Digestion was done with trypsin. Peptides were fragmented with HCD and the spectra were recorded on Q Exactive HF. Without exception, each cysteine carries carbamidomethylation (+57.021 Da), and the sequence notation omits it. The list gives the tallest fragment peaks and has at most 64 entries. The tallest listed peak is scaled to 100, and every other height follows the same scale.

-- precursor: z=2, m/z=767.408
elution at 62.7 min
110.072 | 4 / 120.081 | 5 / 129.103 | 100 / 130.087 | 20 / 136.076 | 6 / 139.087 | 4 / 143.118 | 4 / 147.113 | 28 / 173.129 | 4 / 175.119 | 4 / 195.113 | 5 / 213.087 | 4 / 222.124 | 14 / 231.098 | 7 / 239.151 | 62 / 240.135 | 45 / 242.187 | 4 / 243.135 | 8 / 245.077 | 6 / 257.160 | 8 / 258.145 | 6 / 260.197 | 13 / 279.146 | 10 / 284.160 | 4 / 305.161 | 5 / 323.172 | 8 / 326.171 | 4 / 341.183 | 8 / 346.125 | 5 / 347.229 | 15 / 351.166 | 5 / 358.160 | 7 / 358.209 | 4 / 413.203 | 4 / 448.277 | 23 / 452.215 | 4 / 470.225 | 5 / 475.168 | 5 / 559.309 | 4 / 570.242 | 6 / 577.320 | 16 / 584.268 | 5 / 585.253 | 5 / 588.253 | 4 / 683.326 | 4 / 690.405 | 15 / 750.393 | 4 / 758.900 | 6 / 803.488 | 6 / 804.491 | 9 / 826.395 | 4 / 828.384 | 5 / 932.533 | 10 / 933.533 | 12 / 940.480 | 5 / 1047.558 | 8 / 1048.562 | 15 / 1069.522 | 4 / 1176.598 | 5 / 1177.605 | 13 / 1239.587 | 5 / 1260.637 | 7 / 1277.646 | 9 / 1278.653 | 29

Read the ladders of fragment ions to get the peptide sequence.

Since the precursor at m/z 767.408 has charge 2+, its neutral mass is 1532.801 Da.

Beginning at water plus a proton (19.018), read the y ions from the C-terminus:
y1 147.113: +128.095 = K
y2 260.197: +113.084 = L/I
y3 347.229: +87.032 = S
y4 448.277: +101.048 = T
y5 577.320: +129.043 = E
y6 690.405: +113.085 = L/I
y7 803.488: +113.083 = L/I
y8 932.533: +129.045 = E
y9 1047.558: +115.025 = D
y10 1176.598: +129.040 = E
y11 1277.646: +101.048 = T
Last y ion to whole peptide (MH+): 256.16 = a gap that fits K + Q (order open)

b-ion series, N-terminus onward, starting at 1.007 (a proton):
b2 257.160: +256.153 = a gap that fits K + Q (order open)
b3 358.209: +101.049 = T

So far the sequence reads [256.153]TEDELLETSLK, with masses in place of the unread parts. Any L could be I.

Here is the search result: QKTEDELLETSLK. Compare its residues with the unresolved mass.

- QK: calculated 256.154, observed 256.153
Its calculated mass is 1532.793 Da, and the precursor gives 1532.801.

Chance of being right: 0.99
What each peak is: [(129.103, "y1-18"), (130.087, "y1-17"), (147.113, "y1"), (213.087, "int TE-18"), (231.098, "int TE"), (239.151, "b2-18"), (240.135, "b2-17"), (242.187, "y2-18"), (243.135, "int EL"), (245.077, "int ED"), (257.160, "b2"), (260.197, "y2"), (341.183, "b3-17"), (346.125, "int TED"), (347.229, "y3"), (358.160, "int DEL"), (358.209, "b3"), (448.277, "y4"), (470.225, "b4-17"), (475.168, "int TEDE"), (559.309, "y5-18"), (577.320, "y5"), (584.268, "b5-18"), (585.253, "b5-17"), (690.405, "y6"), (803.488, "y7"), (826.395, "b7-18"), (932.533, "y8"), (1047.558, "y9"), (1176.598, "y10"), (1277.646, "y11")]